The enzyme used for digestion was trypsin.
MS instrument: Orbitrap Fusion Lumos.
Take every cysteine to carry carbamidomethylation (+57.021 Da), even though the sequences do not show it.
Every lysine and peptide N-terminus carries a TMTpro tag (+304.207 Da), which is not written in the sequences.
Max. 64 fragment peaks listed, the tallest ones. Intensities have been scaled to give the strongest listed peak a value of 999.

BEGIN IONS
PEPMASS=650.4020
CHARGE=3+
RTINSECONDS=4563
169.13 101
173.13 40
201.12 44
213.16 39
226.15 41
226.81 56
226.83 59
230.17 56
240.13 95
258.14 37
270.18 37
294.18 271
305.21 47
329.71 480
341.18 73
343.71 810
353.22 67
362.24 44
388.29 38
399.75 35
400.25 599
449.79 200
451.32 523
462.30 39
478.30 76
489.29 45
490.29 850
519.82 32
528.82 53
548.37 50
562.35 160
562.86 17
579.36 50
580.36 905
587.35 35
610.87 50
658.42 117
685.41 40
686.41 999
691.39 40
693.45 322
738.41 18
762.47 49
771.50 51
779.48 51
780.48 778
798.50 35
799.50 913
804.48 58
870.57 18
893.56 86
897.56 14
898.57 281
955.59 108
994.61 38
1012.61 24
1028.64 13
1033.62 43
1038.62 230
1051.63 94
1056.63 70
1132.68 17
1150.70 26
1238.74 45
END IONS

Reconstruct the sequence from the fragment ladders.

The precursor, m/z 650.4020 with charge state 3+, has neutral mass 1948.184 Da.

We read the y series from the C-terminus, starting from water plus a proton (19.018):
y1 451.32: +432.30 = K(+304.21)
y2 580.36: +129.04 = E
y3 693.45: +113.09 = L/I
y4 780.48: +87.03 = S
y5 893.56: +113.08 = L/I
y6 994.61: +101.05 = T
y7 1051.63: +57.02 = G
y8 1150.70: +99.07 = V
What is left from the last y ion to MH+: 798.49 = an unassigned stretch

With a proton (1.007) as the starting point, the b ladder from the N-terminus reads:
b1 362.24: +361.23 = G with the terminal +304.21
b2 490.29: +128.05 = Q
b3 587.35: +97.06 = P
b4 686.41: +99.06 = V
b5 799.50: +113.09 = L/I
b6 898.57: +99.07 = V
b7 955.59: +57.02 = G
b8 1056.63: +101.04 = T

Peptide: GQPVLVGTISIEK | calculated mass: 1948.185 Da. Caveat: nothing in these steps tells L from I.

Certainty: near certain, 99%
Fragment assignments:
| m/z | ion |
|---|---|
| 451.32 | y1 |
| 580.36 | y2 |
| 693.45 | y3 |
| 780.48 | y4 |
| 893.56 | y5 |
| 994.61 | y6 |
| 1051.63 | y7 |
| 1150.70 | y8 |
| 362.24 | b1 |
| 490.29 | b2 |
| 587.35 | b3 |
| 686.41 | b4 |
| 799.50 | b5 |
| 898.57 | b6 |
| 955.59 | b7 |
| 1056.63 | b8 |
| 562.35 | y2-H2O |
| 762.47 | y4-H2O |
| 489.29 | y6-NH3^2+ |
| 1033.62 | y7-H2O |
| 1132.68 | y8-H2O |
| 1038.62 | b8-H2O |
| 1238.74 | b10-H2O |
| 462.30 | a2 |
| 658.42 | a4 |
| 771.50 | a5 |
| 870.57 | a6 |
| 1028.64 | a8 |
| 173.13 | int(IS-CO) |
| 201.12 | int(IS) |
| 213.16 | int(VL) |
| 240.13 | int(VGT-H2O) |
| 258.14 | int(VGT) |
| 270.18 | int(LVG) |
| 305.21 | cleaved tag |